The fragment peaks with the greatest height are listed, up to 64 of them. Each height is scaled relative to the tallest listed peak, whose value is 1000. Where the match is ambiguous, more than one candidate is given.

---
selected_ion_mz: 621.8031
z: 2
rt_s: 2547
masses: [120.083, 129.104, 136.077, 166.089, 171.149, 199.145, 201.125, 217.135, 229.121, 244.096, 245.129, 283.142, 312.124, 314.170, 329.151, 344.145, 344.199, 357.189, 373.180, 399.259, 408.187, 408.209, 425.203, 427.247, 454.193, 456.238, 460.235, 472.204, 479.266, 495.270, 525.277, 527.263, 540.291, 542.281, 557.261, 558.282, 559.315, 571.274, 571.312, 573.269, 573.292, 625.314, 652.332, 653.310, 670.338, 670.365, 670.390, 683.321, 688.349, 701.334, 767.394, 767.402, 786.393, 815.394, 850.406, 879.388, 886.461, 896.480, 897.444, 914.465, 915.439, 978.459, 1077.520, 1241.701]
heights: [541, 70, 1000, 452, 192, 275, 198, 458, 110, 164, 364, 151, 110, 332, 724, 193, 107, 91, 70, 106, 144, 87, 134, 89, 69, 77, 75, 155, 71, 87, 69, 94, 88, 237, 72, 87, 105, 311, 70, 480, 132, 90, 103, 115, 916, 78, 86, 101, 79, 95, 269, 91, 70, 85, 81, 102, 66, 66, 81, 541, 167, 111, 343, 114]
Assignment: VVDLDQPFYF 0.99
Mods: none
Elemental formula: C61H83N11O17
Error: -4.2 ppm
Cleavages seen: 8 of 9
From protein: carbonyl reductase (NADPH) (TASK_LOCUS6001, A0A0R3W6Y9)
Protein positions: 272-281
Measured neutral mass: 1241.592 Da
Order not shown by the fragments: none
Ions assigned:
* 120.08 = imm(F)
* 136.08 = imm(Y)
* 166.09 = y1
* 171.15 = a2
* 199.15 = b2
* 217.14 = int PF-CO
* 245.13 = int PF
* 314.17 = b3
* 329.15 = y2
* 344.15 = int DLD
* 399.26 = a4
* 427.25 = b4
* 472.20 = int DLDQ
* 542.28 = b5
* 573.27 = y4
* 652.33 = b6-H2O
* 653.31 = b6-NH3
* 670.34 = b6
* 701.33 = y5
* 767.39 = b7
* 886.46 = a8
* 897.44 = b8-NH3
* 914.47 = b8
* 1077.52 = b9

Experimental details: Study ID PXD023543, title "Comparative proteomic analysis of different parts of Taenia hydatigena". The sample was prepared from Taenia hydatigena. Protease used: trypsin. Run on TripleTOF 5600.